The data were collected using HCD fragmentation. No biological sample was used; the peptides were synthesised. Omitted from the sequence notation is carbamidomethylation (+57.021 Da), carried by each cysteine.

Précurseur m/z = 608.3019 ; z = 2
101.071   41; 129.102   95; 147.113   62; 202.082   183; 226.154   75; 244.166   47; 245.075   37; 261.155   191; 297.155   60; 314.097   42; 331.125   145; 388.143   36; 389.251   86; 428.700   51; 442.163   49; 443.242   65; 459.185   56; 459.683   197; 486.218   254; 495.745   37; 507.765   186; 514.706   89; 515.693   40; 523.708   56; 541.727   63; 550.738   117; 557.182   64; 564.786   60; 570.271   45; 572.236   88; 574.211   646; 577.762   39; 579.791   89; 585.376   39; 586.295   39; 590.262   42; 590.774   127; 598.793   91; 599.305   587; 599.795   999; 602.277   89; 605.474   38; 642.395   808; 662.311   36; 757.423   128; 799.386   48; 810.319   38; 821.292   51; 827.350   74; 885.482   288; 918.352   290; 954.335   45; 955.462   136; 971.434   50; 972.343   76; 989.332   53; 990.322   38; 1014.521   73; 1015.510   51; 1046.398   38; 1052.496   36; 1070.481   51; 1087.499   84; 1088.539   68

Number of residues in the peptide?
12 residues long.

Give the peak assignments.
129.102 = y1-H2O; 147.113 = y1; 202.082 = b2; 261.155 = y2; 314.097 = b3-NH3; 331.125 = b3; 388.143 = b4; 389.251 = y3; 442.163 = b5-NH3; 443.242 = y9^2+; 459.185 = b5; 507.765 = y10^2+; 557.182 = b6-NH3; 564.786 = y11^2+; 574.211 = b6; 585.376 = y5; 599.305 = prec-H2O^2+; 599.795 = prec-NH3^2+; 642.395 = y6; 757.423 = y7; 810.319 = b9-NH3; 827.350 = b9; 885.482 = y9; 955.462 = b10; 1014.521 = y10

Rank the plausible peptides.
SNEGADGPVKNK
Estimated probability: 99%
Could also be: none